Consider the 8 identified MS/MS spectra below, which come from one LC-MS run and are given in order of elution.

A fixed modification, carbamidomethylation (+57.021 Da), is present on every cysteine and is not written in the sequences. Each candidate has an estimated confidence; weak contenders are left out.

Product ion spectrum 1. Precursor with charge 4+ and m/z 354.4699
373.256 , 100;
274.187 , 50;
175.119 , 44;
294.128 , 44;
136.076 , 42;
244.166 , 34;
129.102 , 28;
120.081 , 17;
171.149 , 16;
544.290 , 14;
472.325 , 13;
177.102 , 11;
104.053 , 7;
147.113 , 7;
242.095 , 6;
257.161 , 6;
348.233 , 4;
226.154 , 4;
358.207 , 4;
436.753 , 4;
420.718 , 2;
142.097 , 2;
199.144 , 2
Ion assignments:
* 175.119 = y1 +R
* 274.187 = y2 +V
* 373.256 = y3 +V
* 472.325 = y4 +V
* 436.753 = b8 2+
* 257.161 = y2-NH3
* 171.149 = internal-VV-CO
* 199.144 = internal-VV
* 104.053 = imm. M
Putative peptide: VKKGQVMTAVVVR (prob. 90%)
Molecular formula: C62H115N19O16S | Backbone bonds with an ion: 5 of 12 | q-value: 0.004 | Protein: Large ribosomal subunit protein uL14 (rplN, Q88QM5) | Species: Pseudomonas putida | Order not fixed by the main ion series: V1-T8

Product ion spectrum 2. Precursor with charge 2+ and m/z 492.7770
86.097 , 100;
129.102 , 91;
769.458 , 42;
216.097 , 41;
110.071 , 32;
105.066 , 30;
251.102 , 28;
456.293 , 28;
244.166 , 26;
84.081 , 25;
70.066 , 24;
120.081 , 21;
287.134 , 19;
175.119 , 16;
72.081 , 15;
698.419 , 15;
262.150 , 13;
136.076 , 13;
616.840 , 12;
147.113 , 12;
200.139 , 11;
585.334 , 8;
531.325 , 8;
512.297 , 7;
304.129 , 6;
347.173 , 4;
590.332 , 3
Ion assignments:
* 175.119 = y1 +R
* 456.293 = y4 +PIA
* 585.334 = y5 +E
* 698.419 = y6 +L
* 769.458 = y7 +A
* 216.097 = b2 +SQ
* 287.134 = b3 +A
* 70.066 = imm. P
* 86.097 = imm. L/I
Putative peptide: SQALEPIAR (prob. 99%)
Molecular formula: C42H73N13O14 | Backbone bonds with an ion: 5 of 8 | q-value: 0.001 | Protein: ImcF-like family protein (PP_3091, Q88IA8) | Species: Pseudomonas putida | Order not fixed by the main ion series: S1-Q2, P6-A8

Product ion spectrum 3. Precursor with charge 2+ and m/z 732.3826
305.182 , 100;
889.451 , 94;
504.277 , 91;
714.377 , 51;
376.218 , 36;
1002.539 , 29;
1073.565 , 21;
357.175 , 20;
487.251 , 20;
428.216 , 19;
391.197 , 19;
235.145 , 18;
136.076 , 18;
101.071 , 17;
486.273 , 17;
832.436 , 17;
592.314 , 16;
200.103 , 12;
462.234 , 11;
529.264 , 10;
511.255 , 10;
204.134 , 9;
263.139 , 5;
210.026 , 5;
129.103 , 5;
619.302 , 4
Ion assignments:
* 832.436 = y8
* 889.451 = y9 +G
* 1002.539 = y10 +L
* 1073.565 = y11 +A
* 263.139 = b2 +YV
* 391.197 = b3 +Q
* 462.234 = b4 +A
* 592.314 = y12-H2O 2+
* 235.145 = a2
* 101.071 = imm. Q
* 136.076 = imm. Y
Putative peptide: YVQALGGQVNASTR (prob. 90%)
Molecular formula: C62H102N20O21 | Backbone bonds with an ion: 5 of 13 | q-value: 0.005 | Protein: Coenzyme PQQ synthesis protein F (pqqF, Q88QV3) | Species: Pseudomonas putida | Order not fixed by the main ion series: Y1-V2, G7-R14

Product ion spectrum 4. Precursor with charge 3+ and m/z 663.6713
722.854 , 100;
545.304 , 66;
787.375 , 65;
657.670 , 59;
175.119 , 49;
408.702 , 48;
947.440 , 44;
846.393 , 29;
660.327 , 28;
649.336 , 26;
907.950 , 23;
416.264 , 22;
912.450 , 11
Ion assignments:
* 175.119 = y1 +R
* 416.264 = y3 +LQ
* 545.304 = y4 +E
* 660.327 = y5 +D
* 846.393 = y7 +AD
* 947.440 = y8 +T
* 408.702 = b7 2+
* 722.854 = b13 2+
* 787.375 = b14 2+ +E
* 907.950 = b16 2+ +LQ
* 912.450 = b8-NH3
* 657.670 = precursor-H2O 3+
Putative peptide: SGTRREELLTADDELQR (prob. 90%)
Molecular formula: C80H137N27O32 | Backbone bonds with an ion: 7 of 16 | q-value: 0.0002 | Protein: Transcription termination factor Rho (rho, Q88CG7) | Species: Pseudomonas putida | Order not fixed by the main ion series: S1-E7, A11-D12, L15-Q16

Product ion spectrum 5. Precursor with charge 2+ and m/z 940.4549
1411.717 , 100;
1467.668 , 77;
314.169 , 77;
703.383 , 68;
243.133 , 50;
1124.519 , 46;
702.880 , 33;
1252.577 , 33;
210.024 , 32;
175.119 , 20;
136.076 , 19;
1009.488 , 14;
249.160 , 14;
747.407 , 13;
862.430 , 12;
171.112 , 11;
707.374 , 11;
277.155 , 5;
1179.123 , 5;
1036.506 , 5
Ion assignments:
* 175.119 = y1 +R
* 862.430 = y8
* 1009.488 = y9 +F
* 1124.519 = y10 +D
* 1252.577 = y11 +Q
* 1467.668 = y13 +SQ
* 243.133 = b2 +IE
* 314.169 = b3 +A
* 171.112 = internal-AV
Putative peptide: IEAVSQQDFDSATAELR (prob. 99%)
Molecular formula: C79H126N22O31 | Backbone bonds with an ion: 8 of 16 | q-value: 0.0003 | Protein: Multidrug efflux RND membrane fusion protein MexC (mexC, Q88J32) | Species: Pseudomonas putida | Order not fixed by the main ion series: I1-E2, S5-Q6, D10-L16

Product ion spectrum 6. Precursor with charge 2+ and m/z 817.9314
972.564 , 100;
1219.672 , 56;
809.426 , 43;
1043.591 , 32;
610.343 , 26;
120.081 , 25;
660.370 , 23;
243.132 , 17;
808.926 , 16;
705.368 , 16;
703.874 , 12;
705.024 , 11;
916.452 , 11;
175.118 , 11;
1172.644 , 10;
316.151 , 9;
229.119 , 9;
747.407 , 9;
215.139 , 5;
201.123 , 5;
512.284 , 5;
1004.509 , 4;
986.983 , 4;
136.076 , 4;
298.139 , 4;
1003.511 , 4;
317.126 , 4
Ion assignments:
* 175.118 = y1 +R
* 660.370 = y5
* 747.407 = y6 +S
* 972.564 = y8 +PK
* 1043.591 = y9 +A
* 1172.644 = y10 +E
* 703.874 = y12 2+ +SF
* 229.119 = b2 +DL
* 316.151 = b3 +S
* 298.139 = b3-H2O
* 201.123 = a2
* 808.926 = precursor-H2O 2+
* 809.426 = precursor-NH3 2+
* 120.081 = imm. F
Putative peptide: DLSFEAPKSPQIFR (prob. 99%)
Molecular formula: C75H115N19O22 | Backbone bonds with an ion: 8 of 13 | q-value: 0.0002 | Protein: Protein-export protein SecB (secB, Q88CX7) | Species: Pseudomonas putida | Order not fixed by the main ion series: D1-L2, P7-K8, P10-F13

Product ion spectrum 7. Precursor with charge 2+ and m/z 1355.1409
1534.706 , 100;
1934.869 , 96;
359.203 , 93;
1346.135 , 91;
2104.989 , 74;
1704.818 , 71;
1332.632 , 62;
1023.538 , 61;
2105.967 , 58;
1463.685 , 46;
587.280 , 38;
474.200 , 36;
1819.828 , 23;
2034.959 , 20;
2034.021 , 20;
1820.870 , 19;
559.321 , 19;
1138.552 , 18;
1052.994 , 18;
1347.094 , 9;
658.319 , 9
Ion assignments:
* 359.203 = y3 +PSR
* 559.321 = y5 +SL
* 1023.538 = y9
* 1138.552 = y10 +D
* 1332.632 = y12 +GH
* 1463.685 = y13 +M
* 1534.706 = y14 +A
* 1704.818 = y16 +GI
* 1819.828 = y17 +D
* 1934.869 = y18 +D
* 2104.989 = y20 +AV
* 1052.994 = y20 2+
* 474.200 = b4-H2O
* 587.280 = b5-H2O
* 658.319 = b6-H2O
* 1346.135 = precursor-H2O 2+
Putative peptide: EFNTIAVDDGIAMGHDGMLYSLPSR (prob. 90%)
Molecular formula: C117H181N31O39S2 | Backbone bonds with an ion: 11 of 24 | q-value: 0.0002 | Protein: Dihydroxy-acid dehydratase (ilvD, Q88CQ2) | Species: Pseudomonas putida | Order not fixed by the main ion series: E1-I5, A6-V7, G10-I11, G14-H15, G17-Y20, S21-L22, P23-R25

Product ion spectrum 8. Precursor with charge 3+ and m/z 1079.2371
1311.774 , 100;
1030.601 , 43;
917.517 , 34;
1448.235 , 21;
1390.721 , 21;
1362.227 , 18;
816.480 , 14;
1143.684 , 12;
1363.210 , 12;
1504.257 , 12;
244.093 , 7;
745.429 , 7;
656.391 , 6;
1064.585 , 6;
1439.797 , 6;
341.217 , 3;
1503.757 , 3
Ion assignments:
* 745.429 = y6
* 917.517 = y8 +TA
* 1030.601 = y9 +L
* 1143.684 = y10 +I
* 1311.774 = y12 +PA
* 656.391 = y12 2+
* 1362.227 = y24 2+
* 1390.721 = y25 2+ +G
* 1448.235 = y26 2+ +D
* 341.217 = b3 +LVQ
* 1503.757 = y27-NH3 2+
* 244.093 = internal-QD
Putative peptide: LVQDGPEEQLNQTDKTQPAILTASIALWR (prob. 90%)
Molecular formula: C142H231N39O47 | Backbone bonds with an ion: 8 of 28 | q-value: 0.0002 | Protein: Malonyl CoA-acyl carrier protein transacylase (fabD, Q88LL7) | Species: Pseudomonas putida | Order not fixed by the main ion series: L1-Q3, P6-Q17, P18-A19, T22-A23, S24-R29

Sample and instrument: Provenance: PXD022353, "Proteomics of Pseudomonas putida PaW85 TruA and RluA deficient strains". Species of origin: Pseudomonas putida KT2440. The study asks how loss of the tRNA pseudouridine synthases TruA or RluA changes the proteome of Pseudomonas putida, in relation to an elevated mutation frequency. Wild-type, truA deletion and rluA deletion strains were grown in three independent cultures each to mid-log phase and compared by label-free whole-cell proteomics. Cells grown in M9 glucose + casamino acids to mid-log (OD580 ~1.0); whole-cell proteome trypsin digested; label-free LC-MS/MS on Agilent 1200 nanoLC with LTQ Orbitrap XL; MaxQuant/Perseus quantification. Sample conditions: strain: PaW85 (KT2440 isogenic); material: whole cells; genotype: wild type; medium: M9 glucose + casamino acids; time: mid-log phase. Cleavage enzyme: trypsin. The mass spectrometer used for acquisition was LTQ Orbitrap XL.